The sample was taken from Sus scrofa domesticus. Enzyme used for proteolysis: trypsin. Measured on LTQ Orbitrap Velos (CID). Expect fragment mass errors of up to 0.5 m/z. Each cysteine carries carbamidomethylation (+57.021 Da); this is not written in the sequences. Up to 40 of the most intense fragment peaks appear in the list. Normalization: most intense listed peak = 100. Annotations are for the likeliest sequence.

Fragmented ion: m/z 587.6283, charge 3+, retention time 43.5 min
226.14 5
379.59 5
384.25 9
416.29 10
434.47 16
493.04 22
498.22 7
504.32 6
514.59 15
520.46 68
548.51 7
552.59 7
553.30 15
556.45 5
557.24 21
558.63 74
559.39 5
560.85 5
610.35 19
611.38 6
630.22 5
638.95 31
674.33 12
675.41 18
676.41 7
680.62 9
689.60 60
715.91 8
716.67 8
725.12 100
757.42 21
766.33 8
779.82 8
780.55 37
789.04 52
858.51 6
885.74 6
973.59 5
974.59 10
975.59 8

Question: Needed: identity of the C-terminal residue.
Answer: It is arginine (R).

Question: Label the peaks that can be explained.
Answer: y12²⁺ (725.12); y14³⁺ (558.63); y11²⁺ (689.60); y13²⁺ (789.04); y10²⁺ (638.95); y8²⁺ (493.04); y9²⁺ (557.24); y6 (757.42); y5 (610.35); y4 (553.30); y3 (416.29); b4 (384.25); y12-H2O²⁺ (715.91); y5 M+1 (611.38)

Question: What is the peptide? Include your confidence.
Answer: SPQATYEVQFGHLQR (99%)

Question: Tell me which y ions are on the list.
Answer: y3, y4, y5, y6, y8, y9, y10, y11, y12, y13 and y14.

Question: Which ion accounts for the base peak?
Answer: The ion observed at m/z 725.12 is y12²⁺. It represents the last 12 residues (ATYEVQFGHLQR), charge 2+.

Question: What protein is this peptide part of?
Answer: alpha-mannosidase (MAN2C1, A0A8D1EYP5), residues 821 to 835; it is shared, with other genes numbering 8.